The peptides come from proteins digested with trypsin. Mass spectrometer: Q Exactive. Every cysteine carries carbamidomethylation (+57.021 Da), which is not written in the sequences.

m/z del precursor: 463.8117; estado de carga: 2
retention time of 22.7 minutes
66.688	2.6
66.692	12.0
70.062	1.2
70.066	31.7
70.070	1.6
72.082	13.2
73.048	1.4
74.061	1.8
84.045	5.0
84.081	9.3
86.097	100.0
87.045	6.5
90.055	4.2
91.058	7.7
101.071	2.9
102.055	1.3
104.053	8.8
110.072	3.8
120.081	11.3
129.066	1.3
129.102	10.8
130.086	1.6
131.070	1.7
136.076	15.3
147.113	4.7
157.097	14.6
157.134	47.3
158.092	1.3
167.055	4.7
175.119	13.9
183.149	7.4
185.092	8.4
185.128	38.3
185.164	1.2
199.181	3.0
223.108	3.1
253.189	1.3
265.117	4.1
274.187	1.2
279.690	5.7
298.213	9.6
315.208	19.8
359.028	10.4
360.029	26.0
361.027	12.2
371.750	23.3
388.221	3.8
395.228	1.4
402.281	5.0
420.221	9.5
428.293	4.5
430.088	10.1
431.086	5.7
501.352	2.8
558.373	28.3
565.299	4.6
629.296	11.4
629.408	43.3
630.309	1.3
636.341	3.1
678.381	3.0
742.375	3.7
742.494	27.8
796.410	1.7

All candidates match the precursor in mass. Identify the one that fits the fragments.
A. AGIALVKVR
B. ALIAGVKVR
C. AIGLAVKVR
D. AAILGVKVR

B: ALIAGVKVR.

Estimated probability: 0.99
What each peak is: 72.082 [immonium V]; 84.081 [immonium K-NH3]; 86.097 [immonium L/I]; 101.071 [int(AG-CO)]; 129.066 [int(AG)]; 129.102 [int(GV-CO)]; 157.097 [int(GV)]; 157.134 [a2+]; 158.092 [y1-NH3+]; 175.119 [y1+]; 185.128 [b2+]; 274.187 [y2+]; 279.690 [y5++]; 298.213 [b3+]; 315.208 [y6++]; 371.750 [y7++]; 402.281 [y3+]; 428.293 [y8++]; 501.352 [y4+]; 558.373 [y5+]; 629.408 [y6+]; 742.494 [y7+]